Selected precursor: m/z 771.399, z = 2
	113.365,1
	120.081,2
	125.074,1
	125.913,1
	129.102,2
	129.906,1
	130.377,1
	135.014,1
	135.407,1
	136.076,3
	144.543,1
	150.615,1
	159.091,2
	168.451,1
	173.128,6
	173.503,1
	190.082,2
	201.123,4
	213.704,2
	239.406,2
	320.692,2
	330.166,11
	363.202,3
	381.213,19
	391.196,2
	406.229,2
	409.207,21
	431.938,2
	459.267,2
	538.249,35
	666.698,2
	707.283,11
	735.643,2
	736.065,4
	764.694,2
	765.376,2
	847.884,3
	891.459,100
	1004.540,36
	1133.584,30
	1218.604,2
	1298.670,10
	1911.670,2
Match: [-17.0265]-QPSIELPSMAVASTK
ID confidence: 0.90
Other contenders: none found
Elemental formula: C67H112N16O23S
Explained intensity: 78%
Cleavages seen: 4 of 14
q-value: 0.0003
Organism: Mus musculus
Observed mass: 1540.783 Da
Marked peaks:
mz,ion
891.459,y9
1004.540,y10
538.249,b5
1133.584,y11
409.207,b4
381.213,a4
330.166,int(SIE)
173.128,int(SI-CO)
201.123,int(SI)
406.229,y4
391.196,b4-H2O
129.102,y1-H2O

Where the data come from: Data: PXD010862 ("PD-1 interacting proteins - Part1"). Organism of origin: Mus musculus. Sample conditions: material: CD4+ effector T cells; extract: Strep-Tactin affinity purification of PD-1 complexes. Proteins were cut into peptides with trypsin. Recorded on Orbitrap Fusion Lumos. Fragments with a clear isotope pattern were recalculated as singly charged ions.